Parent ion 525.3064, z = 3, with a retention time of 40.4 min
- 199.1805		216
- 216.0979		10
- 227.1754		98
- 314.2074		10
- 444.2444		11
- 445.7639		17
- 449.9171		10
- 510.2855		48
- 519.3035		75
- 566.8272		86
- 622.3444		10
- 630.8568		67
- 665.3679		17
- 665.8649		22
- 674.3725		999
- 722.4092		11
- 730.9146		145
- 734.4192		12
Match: LLSQLERPLTFTR [0.99]
Modifications: none | Chemical formula: C71H120N20O20 | Bonds covered: 7 of 12 | Neutral mass: 1572.897 Da | Order taken from the database: P8-R13
Annotation: 734.4192 is y6, 445.7639 is y7^2, 510.2855 is y8^2, 566.8272 is y9^2, 630.8568 is y10^2, 674.3725 is y11^2, 449.9171 is y11^3, 730.9146 is y12^2, 227.1754 is b2, 314.2074 is b3, 622.3444 is y10-17^2, 665.3679 is y11-18^2, 665.8649 is y11-17^2, 199.1805 is a2, 519.3035 is prec-18^3, 216.0979 is int. SQ

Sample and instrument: Conditions of this sample: run type: standard. Note that fragmentation was by HCD. These are synthetic peptides, not a digest.